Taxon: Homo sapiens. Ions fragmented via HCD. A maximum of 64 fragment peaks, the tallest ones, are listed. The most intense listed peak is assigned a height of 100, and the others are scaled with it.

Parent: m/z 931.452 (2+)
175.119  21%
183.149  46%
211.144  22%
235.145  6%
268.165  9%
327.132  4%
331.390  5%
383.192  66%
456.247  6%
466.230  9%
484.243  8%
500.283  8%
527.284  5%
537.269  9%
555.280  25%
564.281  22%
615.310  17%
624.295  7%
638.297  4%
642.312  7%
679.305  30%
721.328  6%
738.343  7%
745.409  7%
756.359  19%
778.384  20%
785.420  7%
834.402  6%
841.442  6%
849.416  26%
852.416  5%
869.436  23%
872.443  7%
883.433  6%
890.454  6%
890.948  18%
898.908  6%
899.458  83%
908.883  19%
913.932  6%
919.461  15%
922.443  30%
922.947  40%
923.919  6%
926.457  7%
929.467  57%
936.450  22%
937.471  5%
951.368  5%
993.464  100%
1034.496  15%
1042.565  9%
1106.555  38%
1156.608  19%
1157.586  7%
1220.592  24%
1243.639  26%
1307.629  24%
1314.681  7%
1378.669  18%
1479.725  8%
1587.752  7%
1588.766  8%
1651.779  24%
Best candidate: PLGDTASNLGSAVDELM(+15.99)R (99%)
Mods: oxidation on M17
Protein's organism: Homo sapiens
Precursor neutral mass: 1860.889 Da
Order not fixed by the main ion series: P1-L2, E15-M17
Peak annotations:
  175.119 y1
  564.281 y4
  679.305 y5
  778.384 y6
  849.416 y7
  936.450 y8
  993.464 y9
  1106.555 y10
  1220.592 y11
  1307.629 y12
  1378.669 y13
  1479.725 y14
  1651.779 y16
  211.144 b2
  268.165 b3
  383.192 b4
  484.243 b5
  555.280 b6
  642.312 b7
  756.359 b8
  869.436 b9
  926.457 b10
  500.283 y4-CH4SO
  615.310 y5-CH4SO
  785.420 y7-CH4SO
  929.467 y9-CH4SO
  1243.639 y12-CH4SO
  466.230 b5-H2O
  537.269 b6-H2O
  624.295 b7-H2O
  738.343 b8-H2O
  852.416 b9-NH3
  183.149 a2
  456.247 a5
  527.284 a6
  841.442 a9
  899.458 precursor-CH4SO++
  922.443 precursor-H2O++
  922.947 precursor-NH3++